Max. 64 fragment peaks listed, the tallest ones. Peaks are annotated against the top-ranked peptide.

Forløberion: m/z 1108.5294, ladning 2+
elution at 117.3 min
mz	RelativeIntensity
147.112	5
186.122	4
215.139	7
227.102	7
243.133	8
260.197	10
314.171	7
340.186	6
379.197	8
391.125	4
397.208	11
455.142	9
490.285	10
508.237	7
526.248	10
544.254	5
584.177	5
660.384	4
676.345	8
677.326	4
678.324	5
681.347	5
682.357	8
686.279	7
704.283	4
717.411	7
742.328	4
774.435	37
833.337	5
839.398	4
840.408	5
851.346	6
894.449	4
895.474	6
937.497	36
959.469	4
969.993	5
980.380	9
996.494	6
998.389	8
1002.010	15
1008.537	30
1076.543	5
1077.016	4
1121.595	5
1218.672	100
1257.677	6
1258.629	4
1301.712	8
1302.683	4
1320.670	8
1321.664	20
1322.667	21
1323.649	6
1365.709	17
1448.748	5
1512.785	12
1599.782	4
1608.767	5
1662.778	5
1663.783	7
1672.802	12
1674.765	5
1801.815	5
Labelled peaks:
m/z 147.112: y1
m/z 260.197: y2
m/z 490.285: y4
m/z 660.384: y6
m/z 717.411: y7
m/z 774.435: y8
m/z 937.497: y9
m/z 1008.537: y10
m/z 1218.672: y12
m/z 1365.709: y13
m/z 1512.785: y14
m/z 1672.802: y15
m/z 1801.815: y16
m/z 243.133: b2
m/z 314.171: b3
m/z 544.254: b5
m/z 704.283: b6
m/z 851.346: b7
m/z 998.389: b8
m/z 1301.712: y13-CH4SO
m/z 397.208: b4-H2O
m/z 526.248: b5-H2O
m/z 686.279: b6-H2O
m/z 833.337: b7-H2O
m/z 980.380: b8-H2O
m/z 1662.778: b16-CH4SO
m/z 215.139: a2
m/z 391.125: internal TEC(+57.02)
m/z 455.142: internal C(+57.02)FM(+15.99)
m/z 1663.783: b16-CH4SO M+1
Sequences that fit:
#1 ELATEC(+57.02)FM(+15.99)PLAYGGGITELK [very strong]
Modifications: carbamidomethylation on C6 and oxidation on M8; Molecular formula: C98H154N22O32S2; Matched intensity: 65%; Backbone bonds with an ion: 15 of 19; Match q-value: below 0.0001

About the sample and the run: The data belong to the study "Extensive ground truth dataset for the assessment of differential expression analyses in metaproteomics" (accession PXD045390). FASP (pure cultures, matrix 1) or S-Trap (matrices 2, 3) lysis and tryptic digestion, C18 desalting; peptides mixed at defined ratios; 1 µg on 75 cm C18 nanoLC, 140 min gradient, Orbitrap Exploris 480 DDA top15. The protease here was trypsin. How were the spectra acquired? On Orbitrap Exploris 480, using HCD.